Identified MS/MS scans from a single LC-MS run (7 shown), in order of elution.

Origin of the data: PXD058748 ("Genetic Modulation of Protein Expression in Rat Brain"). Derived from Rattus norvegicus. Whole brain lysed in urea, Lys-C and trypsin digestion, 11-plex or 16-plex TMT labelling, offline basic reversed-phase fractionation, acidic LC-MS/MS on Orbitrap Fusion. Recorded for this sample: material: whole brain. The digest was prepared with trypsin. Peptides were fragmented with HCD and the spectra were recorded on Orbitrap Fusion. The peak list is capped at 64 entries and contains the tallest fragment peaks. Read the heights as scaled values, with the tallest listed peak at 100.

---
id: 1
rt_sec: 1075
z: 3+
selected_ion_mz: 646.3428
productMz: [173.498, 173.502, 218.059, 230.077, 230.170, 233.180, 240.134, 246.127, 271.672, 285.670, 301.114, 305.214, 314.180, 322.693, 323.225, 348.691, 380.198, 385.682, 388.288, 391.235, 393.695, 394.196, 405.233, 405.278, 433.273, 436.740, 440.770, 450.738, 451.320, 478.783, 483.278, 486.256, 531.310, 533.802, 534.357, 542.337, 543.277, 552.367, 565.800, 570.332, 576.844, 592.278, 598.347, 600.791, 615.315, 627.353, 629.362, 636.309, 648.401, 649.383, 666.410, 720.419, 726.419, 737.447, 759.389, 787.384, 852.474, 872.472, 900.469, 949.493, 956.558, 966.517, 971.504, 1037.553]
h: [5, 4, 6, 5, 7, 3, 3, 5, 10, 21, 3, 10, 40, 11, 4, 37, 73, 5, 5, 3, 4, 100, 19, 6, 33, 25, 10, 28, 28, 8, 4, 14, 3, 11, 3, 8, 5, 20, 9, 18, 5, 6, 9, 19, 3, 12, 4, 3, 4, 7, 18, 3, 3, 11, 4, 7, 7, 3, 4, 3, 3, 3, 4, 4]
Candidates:
1. [TMTpro]-QHGC[Carbamidomethyl]LANDANTK[TMTpro]	secure
From protein: ADP-ribosylation factor GTPase-activating protein 2 (Arfgap2, Q3MID3)
Taxon: Rattus norvegicus
Peaks accounted for:
| m/z | ion |
|---|---|
| 451.320 | y1 |
| 552.367 | y2 |
| 666.410 | y3 |
| 737.447 | y4 |
| 852.474 | y5 |
| 966.517 | y6 |
| 1037.553 | y7 |
| 433.273 | b1 |
| 570.332 | b2 |
| 285.670 | b2++ |
| 627.353 | b3 |
| 314.180 | b3++ |
| 787.384 | b4 |
| 394.196 | b4++ |
| 900.469 | b5 |
| 450.738 | b5++ |
| 971.504 | b6 |
| 486.256 | b6++ |
| 543.277 | b7++ |
| 600.791 | b8++ |
| 636.309 | b9++ |
| 534.357 | y2-H2O |
| 648.401 | y3-H2O |
| 649.383 | y3-NH3 |
| 720.419 | y4-NH3 |
| 949.493 | y6-NH3 |
| 385.682 | b4-NH3++ |
| 592.278 | b8-NH3++ |
| 405.278 | a1 |
| 542.337 | a2 |
| 759.389 | a4 |
| 872.472 | a5 |
| 218.059 | GC[Carbamidomethyl] internal |
| 230.077 | ND internal |
| 301.114 | AND internal |
| 305.214 | cleaved tag |

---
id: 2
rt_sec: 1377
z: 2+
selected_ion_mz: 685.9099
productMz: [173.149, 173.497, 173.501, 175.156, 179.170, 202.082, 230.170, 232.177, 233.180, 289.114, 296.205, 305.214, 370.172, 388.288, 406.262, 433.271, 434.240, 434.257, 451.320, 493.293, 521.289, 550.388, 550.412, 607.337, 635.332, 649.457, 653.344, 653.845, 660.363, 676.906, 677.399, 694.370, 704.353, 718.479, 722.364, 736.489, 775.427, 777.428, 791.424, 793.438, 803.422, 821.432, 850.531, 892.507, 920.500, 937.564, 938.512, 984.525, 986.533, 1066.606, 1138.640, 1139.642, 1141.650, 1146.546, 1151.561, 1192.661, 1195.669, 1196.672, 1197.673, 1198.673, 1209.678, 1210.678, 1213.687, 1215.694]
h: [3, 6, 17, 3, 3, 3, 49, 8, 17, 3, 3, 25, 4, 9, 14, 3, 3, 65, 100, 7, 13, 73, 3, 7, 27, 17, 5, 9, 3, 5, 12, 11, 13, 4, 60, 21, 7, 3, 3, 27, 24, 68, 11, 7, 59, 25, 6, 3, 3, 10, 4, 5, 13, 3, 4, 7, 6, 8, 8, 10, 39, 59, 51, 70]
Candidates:
1. [TMTpro]-ESNSVVK[TMTpro]	secure
From protein: Coatomer subunit beta' (Copb2, O35142)
Taxon: Rattus norvegicus
Peaks accounted for:
| m/z | ion |
|---|---|
| 451.320 | y1 |
| 550.388 | y2 |
| 649.457 | y3 |
| 736.489 | y4 |
| 850.531 | y5 |
| 937.564 | y6 |
| 434.257 | b1 |
| 521.289 | b2 |
| 635.332 | b3 |
| 722.364 | b4 |
| 821.432 | b5 |
| 920.500 | b6 |
| 718.479 | y4-H2O |
| 704.353 | b4-H2O |
| 803.422 | b5-H2O |
| 406.262 | a1 |
| 493.293 | a2 |
| 607.337 | a3 |
| 694.370 | a4 |
| 793.438 | a5 |
| 892.507 | a6 |
| 676.906 | p-H2O++ |
| 677.399 | p-NH3++ |
| 202.082 | SN internal |
| 289.114 | SNS internal |
| 305.214 | cleaved tag |

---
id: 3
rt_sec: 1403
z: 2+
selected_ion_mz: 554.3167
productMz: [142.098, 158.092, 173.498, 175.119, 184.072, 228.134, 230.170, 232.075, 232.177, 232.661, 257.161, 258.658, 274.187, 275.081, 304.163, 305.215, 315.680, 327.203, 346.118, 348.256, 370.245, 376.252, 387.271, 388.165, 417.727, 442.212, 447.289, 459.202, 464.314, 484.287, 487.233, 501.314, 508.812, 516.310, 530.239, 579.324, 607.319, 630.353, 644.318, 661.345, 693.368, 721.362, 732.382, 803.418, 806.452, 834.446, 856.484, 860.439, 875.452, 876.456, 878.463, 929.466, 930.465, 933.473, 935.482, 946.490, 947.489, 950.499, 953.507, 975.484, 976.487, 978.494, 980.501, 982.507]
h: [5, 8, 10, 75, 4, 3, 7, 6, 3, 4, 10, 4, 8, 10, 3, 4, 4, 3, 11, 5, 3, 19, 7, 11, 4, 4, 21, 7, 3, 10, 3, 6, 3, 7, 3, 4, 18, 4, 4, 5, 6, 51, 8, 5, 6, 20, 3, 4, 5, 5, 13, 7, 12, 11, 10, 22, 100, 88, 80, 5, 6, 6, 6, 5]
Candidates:
1. [TMTpro]-AAC[Carbamidomethyl]NLVR	secure
From protein: ATP-dependent 6-phosphofructokinase, platelet type (Pfkp, P47860)
Taxon: Rattus norvegicus
Peaks accounted for:
| m/z | ion |
|---|---|
| 175.119 | y1 |
| 274.187 | y2 |
| 387.271 | y3 |
| 501.314 | y4 |
| 661.345 | y5 |
| 732.382 | y6 |
| 376.252 | b1 |
| 447.289 | b2 |
| 607.319 | b3 |
| 721.362 | b4 |
| 834.446 | b5 |
| 158.092 | y1-NH3 |
| 257.161 | y2-NH3 |
| 370.245 | y3-NH3 |
| 484.287 | y4-NH3 |
| 644.318 | y5-NH3 |
| 348.256 | a1 |
| 579.324 | a3 |
| 693.368 | a4 |
| 806.452 | a5 |
| 327.203 | NLV internal |
| 346.118 | AC[Carbamidomethyl]N internal |
| 388.165 | C[Carbamidomethyl]NL internal |
| 459.202 | AC[Carbamidomethyl]NL internal |
| 487.233 | C[Carbamidomethyl]NLV internal |
| 305.215 | cleaved tag |

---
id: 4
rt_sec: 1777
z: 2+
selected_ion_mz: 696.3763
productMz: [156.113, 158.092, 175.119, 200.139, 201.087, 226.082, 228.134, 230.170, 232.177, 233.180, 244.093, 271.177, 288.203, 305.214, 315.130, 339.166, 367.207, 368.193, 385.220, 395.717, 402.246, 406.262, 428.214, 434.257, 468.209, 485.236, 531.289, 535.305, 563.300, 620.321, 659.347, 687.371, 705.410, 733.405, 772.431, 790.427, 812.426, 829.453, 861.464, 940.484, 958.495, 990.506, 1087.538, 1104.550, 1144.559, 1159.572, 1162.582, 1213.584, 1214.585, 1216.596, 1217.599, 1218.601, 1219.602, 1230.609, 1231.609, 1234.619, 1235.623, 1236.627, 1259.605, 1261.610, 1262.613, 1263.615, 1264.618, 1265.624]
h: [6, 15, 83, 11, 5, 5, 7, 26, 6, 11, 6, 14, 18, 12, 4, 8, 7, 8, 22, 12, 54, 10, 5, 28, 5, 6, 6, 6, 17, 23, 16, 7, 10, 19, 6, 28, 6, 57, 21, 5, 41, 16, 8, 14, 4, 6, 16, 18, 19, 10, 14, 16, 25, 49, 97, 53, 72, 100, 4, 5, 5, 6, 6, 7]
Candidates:
1. [TMTpro]-EEGLGAENLR	secure
From protein: Acetyl-CoA carboxylase 1 (Acaca, P11497)
Taxon: Rattus norvegicus
Peaks accounted for:
| m/z | ion |
|---|---|
| 175.119 | y1 |
| 288.203 | y2 |
| 402.246 | y3 |
| 531.289 | y4 |
| 659.347 | y6 |
| 772.431 | y7 |
| 829.453 | y8 |
| 958.495 | y9 |
| 434.257 | b1 |
| 563.300 | b2 |
| 620.321 | b3 |
| 733.405 | b4 |
| 790.427 | b5 |
| 861.464 | b6 |
| 990.506 | b7 |
| 1104.550 | b8 |
| 158.092 | y1-NH3 |
| 271.177 | y2-NH3 |
| 385.220 | y3-NH3 |
| 812.426 | y8-NH3 |
| 940.484 | y9-H2O |
| 406.262 | a1 |
| 535.305 | a2 |
| 705.410 | a4 |
| 687.371 | p-H2O++ |
| 200.139 | NL-CO internal |
| 201.087 | AE internal |
| 226.082 | EN-H2O internal |
| 228.134 | NL internal |
| 244.093 | EN internal |
| 315.130 | AEN internal |
| 428.214 | AENL internal |
| 305.214 | cleaved tag |

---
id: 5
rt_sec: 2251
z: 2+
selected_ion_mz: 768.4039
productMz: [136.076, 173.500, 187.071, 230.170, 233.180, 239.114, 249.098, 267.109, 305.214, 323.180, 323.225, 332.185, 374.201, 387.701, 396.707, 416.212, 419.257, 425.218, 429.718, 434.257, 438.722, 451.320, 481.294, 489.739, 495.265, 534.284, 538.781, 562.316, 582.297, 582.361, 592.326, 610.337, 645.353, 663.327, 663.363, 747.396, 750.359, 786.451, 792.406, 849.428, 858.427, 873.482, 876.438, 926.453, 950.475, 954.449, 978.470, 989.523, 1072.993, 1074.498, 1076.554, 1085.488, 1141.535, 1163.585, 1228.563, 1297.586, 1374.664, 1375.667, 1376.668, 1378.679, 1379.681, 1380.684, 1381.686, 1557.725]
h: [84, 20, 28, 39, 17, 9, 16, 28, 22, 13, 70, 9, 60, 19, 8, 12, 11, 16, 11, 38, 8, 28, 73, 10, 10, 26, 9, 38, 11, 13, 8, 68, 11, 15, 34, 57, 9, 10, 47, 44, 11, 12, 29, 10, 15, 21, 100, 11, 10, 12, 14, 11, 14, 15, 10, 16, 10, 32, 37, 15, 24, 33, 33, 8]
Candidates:
1. [TMTpro]-NDESGFMK[TMTpro]	probable
From protein: Pro-MCH (Pmch, P14200)
Taxon: Rattus norvegicus
Peaks accounted for:
| m/z | ion |
|---|---|
| 451.320 | y1 |
| 582.361 | y2 |
| 786.451 | y4 |
| 873.482 | y5 |
| 419.257 | b1 |
| 534.284 | b2 |
| 663.327 | b3 |
| 750.359 | b4 |
| 954.449 | b6 |
| 1085.488 | b7 |
| 926.453 | a6 |
| 305.214 | cleaved tag |

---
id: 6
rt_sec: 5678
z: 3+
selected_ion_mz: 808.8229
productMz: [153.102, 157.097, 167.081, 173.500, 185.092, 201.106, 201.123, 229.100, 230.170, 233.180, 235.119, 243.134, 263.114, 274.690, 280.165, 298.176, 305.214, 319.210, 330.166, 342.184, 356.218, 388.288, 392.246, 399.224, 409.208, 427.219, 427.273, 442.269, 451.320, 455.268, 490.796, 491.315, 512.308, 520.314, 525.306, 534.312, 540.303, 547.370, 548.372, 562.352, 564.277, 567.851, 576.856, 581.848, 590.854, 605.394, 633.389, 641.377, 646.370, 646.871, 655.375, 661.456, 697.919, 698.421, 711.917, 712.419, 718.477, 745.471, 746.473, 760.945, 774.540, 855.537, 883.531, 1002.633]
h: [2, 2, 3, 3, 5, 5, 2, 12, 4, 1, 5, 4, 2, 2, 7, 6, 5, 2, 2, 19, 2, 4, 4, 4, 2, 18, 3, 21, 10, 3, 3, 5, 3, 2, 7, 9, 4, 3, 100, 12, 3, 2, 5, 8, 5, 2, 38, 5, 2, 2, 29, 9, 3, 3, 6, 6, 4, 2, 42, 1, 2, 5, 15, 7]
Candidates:
1. [TMTpro]-SVAAIHPSLEIPMLIPK[TMTpro]	secure
From protein: Phosphoribosyl pyrophosphate synthase-associated protein 2 (Prpsap2, O08618)
Taxon: Rattus norvegicus
Peaks accounted for:
| m/z | ion |
|---|---|
| 451.320 | y1 |
| 548.372 | y2 |
| 274.690 | y2++ |
| 661.456 | y3 |
| 774.540 | y4 |
| 1002.633 | y6 |
| 392.246 | b1 |
| 491.315 | b2 |
| 562.352 | b3 |
| 633.389 | b4 |
| 746.473 | b5 |
| 883.531 | b6 |
| 442.269 | b6++ |
| 490.796 | b7++ |
| 534.312 | b8++ |
| 590.854 | b9++ |
| 655.375 | b10++ |
| 711.917 | b11++ |
| 525.306 | b8-H2O++ |
| 581.848 | b9-H2O++ |
| 646.370 | b10-H2O++ |
| 605.394 | a4 |
| 718.477 | a5 |
| 855.537 | a6 |
| 157.097 | PS-CO internal |
| 167.081 | PS-H2O internal |
| 185.092 | PS internal |
| 201.106 | PM-CO internal |
| 201.123 | SL internal |
| 229.100 | PM internal |
| 235.119 | HP internal |
| 243.134 | LE internal |
| 280.165 | PSL-H2O internal |
| 298.176 | PSL internal |
| 330.166 | SLE internal |
| 342.184 | IPM internal |
| 356.218 | LEI internal |
| 427.219 | PSLE internal |
| 455.268 | IPML internal |
| 540.303 | PSLEI internal |
| 305.214 | cleaved tag |
| 646.871 | b10-H2O++ 13C |
| 712.419 | b11++ 13C |

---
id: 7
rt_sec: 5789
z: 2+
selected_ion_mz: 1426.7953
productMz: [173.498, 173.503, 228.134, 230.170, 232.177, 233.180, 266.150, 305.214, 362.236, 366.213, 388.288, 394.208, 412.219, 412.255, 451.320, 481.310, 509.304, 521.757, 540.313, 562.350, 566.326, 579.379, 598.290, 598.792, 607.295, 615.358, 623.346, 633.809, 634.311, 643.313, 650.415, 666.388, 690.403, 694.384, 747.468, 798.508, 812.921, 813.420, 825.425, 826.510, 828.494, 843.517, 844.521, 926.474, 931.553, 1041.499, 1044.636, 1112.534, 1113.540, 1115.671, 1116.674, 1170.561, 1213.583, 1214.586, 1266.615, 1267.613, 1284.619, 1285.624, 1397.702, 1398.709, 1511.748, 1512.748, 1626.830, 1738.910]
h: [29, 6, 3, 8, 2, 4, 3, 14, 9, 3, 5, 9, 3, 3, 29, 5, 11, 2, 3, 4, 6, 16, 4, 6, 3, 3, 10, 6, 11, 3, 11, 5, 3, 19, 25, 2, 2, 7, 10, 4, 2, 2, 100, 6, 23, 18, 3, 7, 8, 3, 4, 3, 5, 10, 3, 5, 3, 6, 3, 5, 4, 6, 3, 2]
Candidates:
1. [TMTpro]-GFGGAMTDATALNILALSPPAQK[TMTpro]	secure
From protein: Glucosylceramidase (Gba1, B2RYC9)
Taxon: Rattus norvegicus
Peaks accounted for:
| m/z | ion |
|---|---|
| 451.320 | y1 |
| 579.379 | y2 |
| 650.415 | y3 |
| 747.468 | y4 |
| 844.521 | y5 |
| 931.553 | y6 |
| 1044.636 | y7 |
| 1115.671 | y8 |
| 362.236 | b1 |
| 509.304 | b2 |
| 566.326 | b3 |
| 623.346 | b4 |
| 694.384 | b5 |
| 825.425 | b6 |
| 926.474 | b7 |
| 1041.499 | b8 |
| 1112.534 | b9 |
| 1213.583 | b10 |
| 1284.619 | b11 |
| 1397.702 | b12 |
| 1511.748 | b13 |
| 562.350 | y2-NH3 |
| 1266.615 | b11-H2O |
| 481.310 | a2 |
| 666.388 | a5 |
| 228.134 | LN internal |
| 266.150 | PPA internal |
| 394.208 | PPAQ internal |
| 412.255 | ALNI internal |
| 305.214 | cleaved tag |
| 1113.540 | b9 13C |
| 1116.674 | y8 13C |
| 1267.613 | b11-H2O 13C |
| 1512.748 | b13 13C |